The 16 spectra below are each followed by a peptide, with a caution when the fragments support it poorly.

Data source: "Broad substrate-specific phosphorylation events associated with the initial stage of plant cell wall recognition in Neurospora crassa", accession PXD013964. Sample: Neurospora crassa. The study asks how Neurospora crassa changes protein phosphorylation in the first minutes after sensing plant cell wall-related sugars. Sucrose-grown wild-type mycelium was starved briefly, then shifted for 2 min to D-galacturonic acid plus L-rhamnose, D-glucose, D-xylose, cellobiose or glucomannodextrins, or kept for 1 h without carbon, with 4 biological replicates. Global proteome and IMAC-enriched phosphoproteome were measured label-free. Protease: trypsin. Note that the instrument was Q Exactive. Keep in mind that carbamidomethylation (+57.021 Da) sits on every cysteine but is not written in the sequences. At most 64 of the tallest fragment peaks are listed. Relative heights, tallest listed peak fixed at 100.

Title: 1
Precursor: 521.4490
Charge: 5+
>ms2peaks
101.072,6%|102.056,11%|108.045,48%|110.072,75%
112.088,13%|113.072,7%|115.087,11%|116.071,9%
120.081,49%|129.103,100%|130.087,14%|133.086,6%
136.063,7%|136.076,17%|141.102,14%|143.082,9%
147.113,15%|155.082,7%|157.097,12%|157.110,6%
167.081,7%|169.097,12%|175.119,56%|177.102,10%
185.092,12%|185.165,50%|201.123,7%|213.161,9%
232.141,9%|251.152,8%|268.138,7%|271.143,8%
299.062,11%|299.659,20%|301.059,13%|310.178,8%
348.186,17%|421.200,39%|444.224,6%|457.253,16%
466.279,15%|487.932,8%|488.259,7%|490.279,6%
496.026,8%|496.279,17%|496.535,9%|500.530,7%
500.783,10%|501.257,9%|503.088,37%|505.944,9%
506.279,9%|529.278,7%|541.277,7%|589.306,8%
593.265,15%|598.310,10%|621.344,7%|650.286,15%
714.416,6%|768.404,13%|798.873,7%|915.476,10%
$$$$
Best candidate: LVGFARS[Phospho]PPPSLNGTADHDEERR isolated at M+2 [0.85] or another sequence or form [0.15]
Share of listed intensity explained: 35%
Observed mass: 2602.209 Da (M+2 peak)
Marked peaks: 175.119 y1, 589.306 y4, 421.200 y6++, 593.265 y10++, 650.286 y11++, 798.873 y14++, 213.161 b2, 157.110 y1-H2O, 185.165 a2, 102.056 Imm-E, 110.072 Imm-H, 112.088 Imm-R-NH3, 120.081 Imm-F

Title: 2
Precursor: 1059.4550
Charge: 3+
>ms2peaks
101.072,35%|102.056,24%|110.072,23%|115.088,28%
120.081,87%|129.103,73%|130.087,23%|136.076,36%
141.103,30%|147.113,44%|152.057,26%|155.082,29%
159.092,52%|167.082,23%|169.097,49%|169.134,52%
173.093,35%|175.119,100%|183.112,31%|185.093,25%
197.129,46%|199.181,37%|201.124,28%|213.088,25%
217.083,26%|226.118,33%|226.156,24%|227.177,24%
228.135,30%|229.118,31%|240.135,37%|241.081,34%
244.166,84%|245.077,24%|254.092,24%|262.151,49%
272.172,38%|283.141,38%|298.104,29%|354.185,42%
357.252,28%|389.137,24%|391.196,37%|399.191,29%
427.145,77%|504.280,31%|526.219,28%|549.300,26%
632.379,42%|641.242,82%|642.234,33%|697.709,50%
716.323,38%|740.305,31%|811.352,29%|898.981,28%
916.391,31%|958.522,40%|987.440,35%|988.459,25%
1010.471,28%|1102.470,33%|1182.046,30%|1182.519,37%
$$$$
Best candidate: LNGSEDVPVSDWNGDFT[Phospho]EDEQEKLESR isolated at M+1 [0.60] or LNGSEDVPVS[Phospho]DWNGDFTEDEQEKLESR isolated at M+1 [0.10] or another sequence or form [0.30]
The site of the modification is ambiguous.
Observed mass: 3175.343 Da (M+1 peak)
Marked peaks, taking the likeliest candidate: 175.119 y1, 262.151 y2, 391.196 y3, 504.280 y4, 632.379 y5, 228.135 b2, 1182.046 y20-H3PO4++, 101.072 Imm-Q, 102.056 Imm-E, 120.081 Imm-F, 159.092 Imm-W

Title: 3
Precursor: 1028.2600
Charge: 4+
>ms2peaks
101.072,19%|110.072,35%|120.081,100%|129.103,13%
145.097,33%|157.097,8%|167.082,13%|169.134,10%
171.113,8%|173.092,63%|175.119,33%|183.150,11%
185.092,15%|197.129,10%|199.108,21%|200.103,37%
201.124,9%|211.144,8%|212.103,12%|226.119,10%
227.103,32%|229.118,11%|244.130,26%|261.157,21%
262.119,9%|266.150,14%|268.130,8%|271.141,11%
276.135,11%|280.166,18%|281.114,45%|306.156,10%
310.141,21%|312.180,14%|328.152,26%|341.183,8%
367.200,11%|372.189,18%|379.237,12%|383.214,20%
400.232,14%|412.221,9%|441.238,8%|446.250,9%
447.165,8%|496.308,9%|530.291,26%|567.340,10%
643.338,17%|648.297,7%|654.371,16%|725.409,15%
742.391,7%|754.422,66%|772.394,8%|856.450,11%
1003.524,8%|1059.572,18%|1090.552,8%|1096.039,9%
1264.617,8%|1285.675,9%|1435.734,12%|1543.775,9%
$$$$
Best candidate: VPS[Phospho]ISSFPETLPSPNPNVERDPLAPTPEPAHPSGIPQR isolated at M+2 [0.40] or VPSISS[Phospho]FPETLPSPNPNVERDPLAPTPEPAHPSGIPQR isolated at M+2 [0.20] or VPSIS[Phospho]SFPETLPSPNPNVERDPLAPTPEPAHPSGIPQR isolated at M+2 [0.15] or VPSISSFPET[Phospho]LPSPNPNVERDPLAPTPEPAHPSGIPQR isolated at M+2 [0.10] or another sequence or form [0.15]
The site of the modification is ambiguous.
Observed mass: 4109.011 Da (M+2 peak)
Marked peaks, taking the likeliest candidate: 175.119 y1, 400.232 y3, 754.422 y7, 1059.572 y10, 530.291 y10++, 1285.675 y12, 643.338 y12++, 742.391 y14++, 1435.734 y27++, 197.129 b2, 266.150 b3-H3PO4, 379.237 b4-H3PO4, 169.134 a2, 306.156 PAH internal, 310.141 PET-H2O internal, 328.152 PET internal, 367.200 APTP internal, 441.238 PETL internal, 101.072 Imm-Q, 110.072 Imm-H, 120.081 Imm-F

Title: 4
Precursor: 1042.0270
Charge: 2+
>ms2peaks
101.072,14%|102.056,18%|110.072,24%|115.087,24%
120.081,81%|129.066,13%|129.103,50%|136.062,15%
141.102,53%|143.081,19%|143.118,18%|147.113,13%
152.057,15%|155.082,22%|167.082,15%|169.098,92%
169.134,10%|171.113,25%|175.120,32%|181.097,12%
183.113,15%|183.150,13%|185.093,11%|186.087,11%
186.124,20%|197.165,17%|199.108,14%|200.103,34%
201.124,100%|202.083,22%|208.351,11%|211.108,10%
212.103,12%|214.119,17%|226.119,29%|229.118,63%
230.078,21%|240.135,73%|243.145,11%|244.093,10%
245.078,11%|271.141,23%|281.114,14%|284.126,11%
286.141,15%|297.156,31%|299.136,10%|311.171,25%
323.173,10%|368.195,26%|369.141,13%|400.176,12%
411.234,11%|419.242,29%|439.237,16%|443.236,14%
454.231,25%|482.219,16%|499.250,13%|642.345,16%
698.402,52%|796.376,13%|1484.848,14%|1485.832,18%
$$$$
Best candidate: GLDNVPTSGLAFIPLS[Phospho]PFR isolated at M+2 [0.50] or another sequence or form [0.50]
Observed mass: 2082.039 Da (M+2 peak)
Marked peaks: 175.120 y1, 419.242 y3, 796.376 y6, 171.113 b2, 286.141 b3, 400.176 b4, 499.250 b5, 698.402 y6-H3PO4, 1484.848 y14-H3PO4, 482.219 b5-NH3, 143.118 a2, 311.171 NVP internal, 120.081 Imm-F

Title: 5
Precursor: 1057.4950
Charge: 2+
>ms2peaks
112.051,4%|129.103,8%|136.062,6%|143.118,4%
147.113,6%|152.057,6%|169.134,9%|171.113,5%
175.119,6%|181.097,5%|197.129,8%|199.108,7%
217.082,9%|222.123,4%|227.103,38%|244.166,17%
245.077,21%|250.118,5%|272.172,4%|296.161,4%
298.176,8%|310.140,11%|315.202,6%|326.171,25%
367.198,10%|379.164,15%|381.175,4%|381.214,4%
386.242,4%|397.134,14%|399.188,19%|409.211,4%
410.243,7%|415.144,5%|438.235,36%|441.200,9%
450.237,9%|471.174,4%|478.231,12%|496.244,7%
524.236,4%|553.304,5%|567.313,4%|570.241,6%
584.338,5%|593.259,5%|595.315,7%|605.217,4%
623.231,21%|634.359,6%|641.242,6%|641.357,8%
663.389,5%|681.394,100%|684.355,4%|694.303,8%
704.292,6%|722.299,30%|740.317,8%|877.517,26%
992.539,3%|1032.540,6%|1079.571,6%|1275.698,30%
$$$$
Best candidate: DEST[Phospho]PEVPVSDPVPPTAAPK isolated at M+1 [0.85] or DES[Phospho]TPEVPVSDPVPPTAAPK isolated at M+1 [0.10]
The site of the modification is ambiguous.
Share of listed intensity explained: 55%
Observed mass: 2112.975 Da (M+1 peak)
Marked peaks, taking the likeliest candidate: 147.113 y1, 244.166 y2, 315.202 y3, 386.242 y4, 584.338 y6, 681.394 y7, 877.517 y9, 992.539 y10, 1079.571 y11, 1275.698 y13, 245.077 b2, 129.103 y1-H2O, 298.176 y3-NH3, 567.313 y6-NH3, 663.389 y7-H2O, 415.144 b4-H3PO4, 641.242 b6-H3PO4, 740.317 b7-H3PO4, 217.082 a2, 296.161 PPT internal, 326.171 PEV internal, 367.198 PPTA internal, 399.188 PVSD internal, 409.211 DPVP internal, 438.235 PPTAA internal, 496.244 PVSDP internal

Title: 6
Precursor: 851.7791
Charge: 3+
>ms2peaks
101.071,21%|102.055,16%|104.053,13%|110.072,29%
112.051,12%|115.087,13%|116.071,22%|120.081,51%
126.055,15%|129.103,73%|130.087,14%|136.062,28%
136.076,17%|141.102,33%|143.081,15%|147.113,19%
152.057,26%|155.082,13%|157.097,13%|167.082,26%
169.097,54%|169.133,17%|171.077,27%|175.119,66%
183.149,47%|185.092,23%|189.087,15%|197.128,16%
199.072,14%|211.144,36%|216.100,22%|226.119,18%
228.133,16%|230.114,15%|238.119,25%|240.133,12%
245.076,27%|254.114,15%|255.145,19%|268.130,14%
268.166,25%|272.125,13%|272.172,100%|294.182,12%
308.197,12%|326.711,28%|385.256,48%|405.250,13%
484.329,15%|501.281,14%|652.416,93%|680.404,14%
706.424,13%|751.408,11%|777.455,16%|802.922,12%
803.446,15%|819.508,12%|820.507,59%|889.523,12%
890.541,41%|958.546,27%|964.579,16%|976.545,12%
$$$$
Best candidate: IPPPLSTIAPSTSNTSS[Phospho]PAPAVIPR isolated at M+2 [0.85] or IPPPLSTIAPSTSNTS[Phospho]SPAPAVIPR isolated at M+2 [0.10]
The site of the modification is ambiguous.
Share of listed intensity explained: 39%
Observed mass: 2552.315 Da (M+2 peak)
Marked peaks, taking the likeliest candidate: 175.119 y1, 272.172 y2, 385.256 y3, 484.329 y4, 652.416 y6, 326.711 y6++, 820.507 y8, 211.144 b2, 308.197 b3, 405.250 b4, 890.541 b9, 255.145 y2-NH3, 889.523 y9-H3PO4, 183.149 a2, 240.133 APA internal, 268.166 PAV internal

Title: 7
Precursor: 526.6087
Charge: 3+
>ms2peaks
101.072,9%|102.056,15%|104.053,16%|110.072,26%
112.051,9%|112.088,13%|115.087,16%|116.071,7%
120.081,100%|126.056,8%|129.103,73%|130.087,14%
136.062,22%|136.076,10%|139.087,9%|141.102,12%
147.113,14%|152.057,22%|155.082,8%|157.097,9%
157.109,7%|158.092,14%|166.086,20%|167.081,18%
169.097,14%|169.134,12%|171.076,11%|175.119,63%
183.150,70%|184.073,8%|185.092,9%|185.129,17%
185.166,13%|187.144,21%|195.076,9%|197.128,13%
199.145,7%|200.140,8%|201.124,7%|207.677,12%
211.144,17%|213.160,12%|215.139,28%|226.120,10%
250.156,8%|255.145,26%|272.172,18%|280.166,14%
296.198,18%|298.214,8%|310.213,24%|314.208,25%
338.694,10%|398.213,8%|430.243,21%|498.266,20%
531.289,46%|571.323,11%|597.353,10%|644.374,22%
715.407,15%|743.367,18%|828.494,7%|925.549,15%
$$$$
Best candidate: QSLLNS[Phospho]PLITSAPR isolated at M+1 [0.50] or QS[Phospho]LLNSPLITSAPR isolated at M+1 [0.30] or another sequence or form [0.20]
The site of the modification is ambiguous.
Observed mass: 1576.804 Da (M+1 peak)
Marked peaks, taking the likeliest candidate: 175.119 y1, 272.172 y2, 430.243 y4, 531.289 y5, 644.374 y6, 157.109 y1-H2O, 158.092 y1-NH3, 255.145 y2-NH3, 101.072 a1, 112.088 Imm-R-NH3

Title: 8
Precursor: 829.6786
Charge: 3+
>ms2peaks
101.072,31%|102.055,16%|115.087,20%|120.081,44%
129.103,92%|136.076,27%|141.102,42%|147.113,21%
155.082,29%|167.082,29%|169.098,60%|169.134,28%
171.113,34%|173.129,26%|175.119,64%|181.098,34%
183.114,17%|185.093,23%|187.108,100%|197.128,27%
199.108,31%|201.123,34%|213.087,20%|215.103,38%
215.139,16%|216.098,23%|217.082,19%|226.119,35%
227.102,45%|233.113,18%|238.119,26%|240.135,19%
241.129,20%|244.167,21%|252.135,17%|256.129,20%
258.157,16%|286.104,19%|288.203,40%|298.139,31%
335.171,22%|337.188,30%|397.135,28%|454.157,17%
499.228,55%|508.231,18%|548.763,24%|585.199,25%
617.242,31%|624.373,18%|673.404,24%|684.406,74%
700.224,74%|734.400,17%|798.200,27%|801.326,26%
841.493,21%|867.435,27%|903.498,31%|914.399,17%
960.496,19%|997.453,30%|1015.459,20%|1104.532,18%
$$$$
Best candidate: KEDEDPSITVALS[Phospho]APDSDGMDVD isolated at M+1 [0.50] or another sequence or form [0.50]
Observed mass: 2486.014 Da (M+1 peak)
Marked peaks: 233.113 y2, 617.242 b5, 801.326 b7, 1015.459 b9, 508.231 b9++, 215.103 y2-H2O, 240.135 b2-H2O, 997.453 b9-H2O, 499.228 b9-H2O++, 548.763 b10-H2O++, 102.055 Imm-E

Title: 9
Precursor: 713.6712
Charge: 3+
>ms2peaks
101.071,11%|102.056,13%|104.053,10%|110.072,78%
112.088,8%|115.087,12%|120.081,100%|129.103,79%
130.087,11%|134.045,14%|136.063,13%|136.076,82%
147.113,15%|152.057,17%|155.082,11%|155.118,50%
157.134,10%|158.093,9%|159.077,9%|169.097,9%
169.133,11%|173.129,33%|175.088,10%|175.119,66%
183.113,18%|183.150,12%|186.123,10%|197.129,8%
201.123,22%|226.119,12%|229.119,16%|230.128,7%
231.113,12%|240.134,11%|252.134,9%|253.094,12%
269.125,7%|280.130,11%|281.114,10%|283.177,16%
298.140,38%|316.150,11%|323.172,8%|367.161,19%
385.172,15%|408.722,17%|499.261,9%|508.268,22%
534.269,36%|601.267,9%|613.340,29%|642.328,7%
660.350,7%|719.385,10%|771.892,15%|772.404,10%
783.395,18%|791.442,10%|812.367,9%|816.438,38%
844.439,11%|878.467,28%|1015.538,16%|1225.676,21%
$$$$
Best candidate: SIDS[Phospho]IDAMPLHSSNTSVKR isolated at M+1 [0.70] or S[Phospho]IDSIDAMPLHSSNTSVKR isolated at M+1 [0.30]
The site of the modification is ambiguous.
Observed mass: 2137.992 Da (M+1 peak)
Marked peaks, taking the likeliest candidate: 175.119 y1, 791.442 y7, 878.467 y8, 1015.538 y9, 508.268 y9++, 1225.676 y11, 613.340 y11++, 771.892 y14++, 201.123 b2, 316.150 b3, 158.093 y1-NH3, 499.261 y9-H2O++, 183.113 b2-H2O, 298.140 b3-H2O, 385.172 b4-H3PO4, 173.129 a2, 104.053 Imm-M, 110.072 Imm-H, 112.088 Imm-R-NH3

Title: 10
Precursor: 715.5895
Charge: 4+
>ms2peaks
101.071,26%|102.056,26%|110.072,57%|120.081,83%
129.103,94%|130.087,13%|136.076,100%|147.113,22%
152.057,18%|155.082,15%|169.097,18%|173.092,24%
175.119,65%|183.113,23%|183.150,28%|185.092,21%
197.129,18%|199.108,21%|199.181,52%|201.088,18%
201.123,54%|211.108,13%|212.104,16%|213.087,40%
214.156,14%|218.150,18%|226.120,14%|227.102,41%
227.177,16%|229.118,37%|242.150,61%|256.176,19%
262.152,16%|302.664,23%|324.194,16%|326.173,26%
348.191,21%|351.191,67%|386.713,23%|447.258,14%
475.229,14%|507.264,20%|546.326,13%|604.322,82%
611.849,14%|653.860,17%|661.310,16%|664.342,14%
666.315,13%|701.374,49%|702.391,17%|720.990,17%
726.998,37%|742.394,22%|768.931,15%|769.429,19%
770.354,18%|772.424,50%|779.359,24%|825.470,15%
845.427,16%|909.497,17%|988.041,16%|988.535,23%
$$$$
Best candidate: AES[Phospho]TVSGQRHSISFTSGLSGSPPGAGFR isolated at M+2 [0.20] or AEST[Phospho]VSGQRHSISFTSGLSGSPPGAGFR isolated at M+2 [0.10] or AESTVS[Phospho]GQRHSISFTSGLSGSPPGAGFR isolated at M+2 [0.10] or AESTVSGQRHS[Phospho]ISFTSGLSGSPPGAGFR isolated at M+2 [0.05] or another sequence or form [0.55]
The site of the modification is ambiguous.
Observed mass: 2858.329 Da (M+2 peak)
Marked peaks, taking the likeliest candidate: 175.119 y1, 507.264 y5, 604.322 y6, 302.664 y6++, 701.374 y7, 351.191 y7++, 845.427 y9, 201.088 b2, 173.092 a2, 226.120 PGA internal, 348.191 ISF internal, 101.071 Imm-Q, 102.056 Imm-E, 110.072 Imm-H, 120.081 Imm-F

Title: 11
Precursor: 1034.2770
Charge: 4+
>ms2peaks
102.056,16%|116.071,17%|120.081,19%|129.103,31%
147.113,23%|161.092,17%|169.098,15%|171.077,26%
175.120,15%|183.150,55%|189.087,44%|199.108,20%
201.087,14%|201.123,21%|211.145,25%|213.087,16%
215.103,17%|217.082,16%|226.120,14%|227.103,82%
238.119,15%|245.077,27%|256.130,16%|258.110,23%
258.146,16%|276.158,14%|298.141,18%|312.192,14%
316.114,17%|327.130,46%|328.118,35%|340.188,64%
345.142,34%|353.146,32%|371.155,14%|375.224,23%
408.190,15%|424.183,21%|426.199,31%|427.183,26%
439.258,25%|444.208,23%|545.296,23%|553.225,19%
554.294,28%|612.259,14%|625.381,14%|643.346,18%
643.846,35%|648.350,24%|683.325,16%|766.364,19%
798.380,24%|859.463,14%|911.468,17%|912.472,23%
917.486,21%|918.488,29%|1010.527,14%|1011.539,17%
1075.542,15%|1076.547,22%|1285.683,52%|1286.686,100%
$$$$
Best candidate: unidentified
Observed mass: 4133.079 Da

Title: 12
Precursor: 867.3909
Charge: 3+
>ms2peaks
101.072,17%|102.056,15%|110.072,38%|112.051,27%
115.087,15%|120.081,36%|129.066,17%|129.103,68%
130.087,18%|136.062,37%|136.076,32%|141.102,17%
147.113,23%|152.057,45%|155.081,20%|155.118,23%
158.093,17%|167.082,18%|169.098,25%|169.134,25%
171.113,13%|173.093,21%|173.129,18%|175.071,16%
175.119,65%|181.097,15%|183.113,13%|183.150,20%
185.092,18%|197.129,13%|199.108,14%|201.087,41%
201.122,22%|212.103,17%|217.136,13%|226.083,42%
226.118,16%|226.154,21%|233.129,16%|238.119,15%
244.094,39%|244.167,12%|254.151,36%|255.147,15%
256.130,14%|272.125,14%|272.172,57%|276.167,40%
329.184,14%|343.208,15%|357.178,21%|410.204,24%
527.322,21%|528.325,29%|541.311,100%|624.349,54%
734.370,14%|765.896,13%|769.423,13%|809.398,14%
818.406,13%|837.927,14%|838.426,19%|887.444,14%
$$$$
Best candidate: SSS[Phospho]LATTVGSPMHQDGLKT[Phospho]PTAPR isolated at M+1 [0.35] or SSSLATT[Phospho]VGSPMHQDGLKT[Phospho]PTAPR isolated at M+1 [0.25] or SSSLAT[Phospho]TVGSPMHQDGLKT[Phospho]PTAPR isolated at M+1 [0.15] or S[Phospho]SSLATTVGSPMHQDGLKT[Phospho]PTAPR isolated at M+1 [0.15]
The site of the modification is ambiguous.
Observed mass: 2599.151 Da (M+1 peak)
Marked peaks, taking the likeliest candidate: 175.119 y1, 272.172 y2, 343.208 y3, 541.311 y5, 175.071 b2, 158.093 y1-NH3, 255.147 y2-NH3, 624.349 y6-H3PO4, 765.896 y14-H3PO4++, 837.927 y16-H3PO4++, 887.444 y17-H3PO4++, 244.094 b3-H3PO4, 357.178 b4-H3PO4, 101.072 Imm-Q, 110.072 Imm-H, 838.426 y16-H3PO4++ isotope

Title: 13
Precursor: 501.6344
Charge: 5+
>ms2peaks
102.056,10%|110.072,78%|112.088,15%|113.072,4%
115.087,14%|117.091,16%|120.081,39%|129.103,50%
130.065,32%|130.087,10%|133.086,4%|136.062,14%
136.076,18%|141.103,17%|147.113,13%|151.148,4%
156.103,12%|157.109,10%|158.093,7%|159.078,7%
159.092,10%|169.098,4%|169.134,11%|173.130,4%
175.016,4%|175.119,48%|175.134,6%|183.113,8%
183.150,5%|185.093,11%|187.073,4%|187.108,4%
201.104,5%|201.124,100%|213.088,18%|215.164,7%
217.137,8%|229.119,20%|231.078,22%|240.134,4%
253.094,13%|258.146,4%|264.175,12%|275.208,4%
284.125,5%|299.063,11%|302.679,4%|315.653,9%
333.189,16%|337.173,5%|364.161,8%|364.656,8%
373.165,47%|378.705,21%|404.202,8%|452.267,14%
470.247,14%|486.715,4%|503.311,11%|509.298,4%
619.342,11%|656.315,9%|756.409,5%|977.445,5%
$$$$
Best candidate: DIIPDAAIRHS[Phospho]QETENYHTGR isolated at M+1 [0.70] or DIIPDAAIRHSQET[Phospho]ENYHTGR isolated at M+1 [0.05] or another sequence or form [0.25]
The site of the modification is ambiguous.
Observed mass: 2503.136 Da (M+1 peak)
Marked peaks, taking the likeliest candidate: 175.119 y1, 333.189 y3, 470.247 y4, 977.445 y8, 229.119 b2, 157.109 y1-H2O, 158.093 y1-NH3, 201.124 a2, 284.125 PDA internal, 102.056 Imm-E, 110.072 Imm-H, 112.088 Imm-R-NH3, 136.076 Imm-Y

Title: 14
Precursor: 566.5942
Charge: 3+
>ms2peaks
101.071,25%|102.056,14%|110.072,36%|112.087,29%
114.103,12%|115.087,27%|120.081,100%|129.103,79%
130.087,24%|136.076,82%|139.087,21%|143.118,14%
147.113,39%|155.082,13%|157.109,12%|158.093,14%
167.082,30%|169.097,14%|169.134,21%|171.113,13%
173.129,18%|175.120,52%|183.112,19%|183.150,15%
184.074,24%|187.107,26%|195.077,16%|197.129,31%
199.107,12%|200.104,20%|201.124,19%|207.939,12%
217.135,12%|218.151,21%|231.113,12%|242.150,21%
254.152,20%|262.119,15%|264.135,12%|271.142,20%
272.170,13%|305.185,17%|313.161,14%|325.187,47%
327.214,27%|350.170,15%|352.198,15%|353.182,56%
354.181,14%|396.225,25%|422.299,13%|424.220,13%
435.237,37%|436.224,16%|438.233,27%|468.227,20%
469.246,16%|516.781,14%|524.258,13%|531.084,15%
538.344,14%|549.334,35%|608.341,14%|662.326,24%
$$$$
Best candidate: SGYFS[Phospho]PPATTGIFGSK isolated at M+1 [0.20] or SGYFSPPAT[Phospho]TGIFGSK isolated at M+1 [0.05] or another sequence or form [0.75]
The site of the modification is ambiguous.
Observed mass: 1696.761 Da (M+1 peak)
Marked peaks, taking the likeliest candidate: 147.113 y1, 438.233 y4, 608.341 y6, 129.103 y1-H2O, 130.087 y1-NH3, 120.081 Imm-F, 136.076 Imm-Y

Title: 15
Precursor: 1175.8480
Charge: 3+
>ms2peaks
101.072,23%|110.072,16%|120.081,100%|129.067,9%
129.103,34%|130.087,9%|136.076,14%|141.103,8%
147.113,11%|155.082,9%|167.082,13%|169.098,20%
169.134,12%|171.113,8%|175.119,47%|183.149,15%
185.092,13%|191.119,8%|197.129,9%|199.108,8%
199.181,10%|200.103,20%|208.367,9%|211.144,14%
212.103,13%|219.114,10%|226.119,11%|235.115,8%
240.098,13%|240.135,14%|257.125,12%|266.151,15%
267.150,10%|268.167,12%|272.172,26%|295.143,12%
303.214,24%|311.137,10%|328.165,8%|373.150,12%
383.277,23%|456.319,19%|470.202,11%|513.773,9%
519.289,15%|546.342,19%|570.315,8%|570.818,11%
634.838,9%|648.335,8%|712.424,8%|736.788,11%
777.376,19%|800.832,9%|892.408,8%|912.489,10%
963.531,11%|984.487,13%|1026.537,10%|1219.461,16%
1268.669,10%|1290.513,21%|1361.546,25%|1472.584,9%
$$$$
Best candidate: AAQGNTSSSANDDADSNYKHQVIQDHTIS[Phospho]ELK isolated at M+1 [0.10] or AAQGNTSSSANDDADSNYKHQVIQDHT[Phospho]ISELK isolated at M+1 [0.10] or AAQGNTSSSANDDADS[Phospho]N[Deamidated]YKHQVIQDHTISELK [0.05] or DAIDAQSGDQPSTEEAKPT[Phospho]ATQSRTDRSEPEK [0.05] or another sequence or form [0.70]
Observed mass: 3524.522 Da (M+1 peak)
Marked peaks, taking the likeliest candidate: 147.113 y1, 328.165 b4, 1219.461 b13, 1290.513 b14, 129.103 y1-H2O, 130.087 y1-NH3, 311.137 b4-NH3, 101.072 Imm-Q, 110.072 Imm-H, 136.076 Imm-Y

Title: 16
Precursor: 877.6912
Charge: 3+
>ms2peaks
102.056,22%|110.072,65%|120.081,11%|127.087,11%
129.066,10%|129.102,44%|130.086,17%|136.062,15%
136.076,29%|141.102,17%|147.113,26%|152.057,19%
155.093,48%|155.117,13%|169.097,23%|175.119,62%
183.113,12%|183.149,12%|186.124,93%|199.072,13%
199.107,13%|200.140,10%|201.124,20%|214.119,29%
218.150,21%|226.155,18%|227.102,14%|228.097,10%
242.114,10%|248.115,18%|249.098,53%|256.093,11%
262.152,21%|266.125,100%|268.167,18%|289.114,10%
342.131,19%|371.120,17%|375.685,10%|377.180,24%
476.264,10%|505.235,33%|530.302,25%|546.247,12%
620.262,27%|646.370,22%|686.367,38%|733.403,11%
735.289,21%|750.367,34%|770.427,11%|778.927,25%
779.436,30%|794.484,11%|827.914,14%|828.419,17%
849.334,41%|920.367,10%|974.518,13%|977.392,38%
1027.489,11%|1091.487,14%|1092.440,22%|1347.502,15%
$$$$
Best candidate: HQPLGLST[Phospho]ASIGS[Phospho]EDGANDDQSDR isolated at M+1 [0.50] or HQPLGLSTAS[Phospho]IGS[Phospho]EDGANDDQSDR isolated at M+1 [0.35]
The site of the modification is ambiguous.
Observed mass: 2630.052 Da (M+1 peak)
Marked peaks, taking the likeliest candidate: 175.119 y1, 377.180 y3, 505.235 y4, 620.262 y5, 735.289 y6, 849.334 y7, 920.367 y8, 977.392 y9, 1092.440 y10, 266.125 b2, 476.264 b4, 646.370 b6, 733.403 b7, 1347.502 y13-H3PO4, 248.115 b2-H2O, 249.098 b2-NH3, 974.518 b10-H3PO4, 268.167 PLG internal, 102.056 Imm-E, 110.072 Imm-H